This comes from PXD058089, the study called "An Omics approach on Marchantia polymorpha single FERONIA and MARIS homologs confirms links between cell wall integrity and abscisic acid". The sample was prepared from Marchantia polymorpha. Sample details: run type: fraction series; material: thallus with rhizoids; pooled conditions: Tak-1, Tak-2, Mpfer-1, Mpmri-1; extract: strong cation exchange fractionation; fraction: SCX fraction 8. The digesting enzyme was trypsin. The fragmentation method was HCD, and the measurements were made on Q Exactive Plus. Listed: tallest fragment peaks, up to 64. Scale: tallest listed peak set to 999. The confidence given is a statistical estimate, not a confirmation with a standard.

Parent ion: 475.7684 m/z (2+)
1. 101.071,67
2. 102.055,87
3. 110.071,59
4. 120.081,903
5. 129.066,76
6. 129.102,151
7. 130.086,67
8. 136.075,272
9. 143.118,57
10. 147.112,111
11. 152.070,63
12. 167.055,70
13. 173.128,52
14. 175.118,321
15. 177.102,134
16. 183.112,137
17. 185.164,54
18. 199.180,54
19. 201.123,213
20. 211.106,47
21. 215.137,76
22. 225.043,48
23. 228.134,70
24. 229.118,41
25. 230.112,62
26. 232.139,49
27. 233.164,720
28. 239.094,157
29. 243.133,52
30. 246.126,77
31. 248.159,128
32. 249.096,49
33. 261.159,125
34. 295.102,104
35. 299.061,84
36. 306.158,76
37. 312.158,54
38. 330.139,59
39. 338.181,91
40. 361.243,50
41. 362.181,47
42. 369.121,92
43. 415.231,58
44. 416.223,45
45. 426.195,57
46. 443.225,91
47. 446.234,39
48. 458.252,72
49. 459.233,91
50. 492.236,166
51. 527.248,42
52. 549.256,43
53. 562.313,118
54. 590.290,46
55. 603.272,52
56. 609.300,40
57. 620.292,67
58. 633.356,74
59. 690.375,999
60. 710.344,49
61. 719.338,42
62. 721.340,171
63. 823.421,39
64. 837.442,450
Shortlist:
1. IFGASNITK	0.99
Mods: none
Precursor error: -1.1 ppm
Share of listed intensity explained: 53%
Bond coverage: 7 of 8
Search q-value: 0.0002
Protein's organism: Marchantia polymorpha
Order not fixed by the main ion series: S5-N6
Marked peaks: 147.112 is y1 +K | 248.159 is y2 +T | 361.243 is y3 +I | 562.313 is y5 +SN | 633.356 is y6 +A | 690.375 is y7 +G | 837.442 is y8 +F | 261.159 is b2 +IF | 590.290 is b6 | 129.102 is y1-H2O | 130.086 is y1-NH3 | 233.164 is a2 | 101.071 is internal-GA-CO | 129.066 is internal-GA | 215.137 is internal-IT | 228.134 is internal-NI | 330.139 is internal-GASN | 120.081 is Imm-F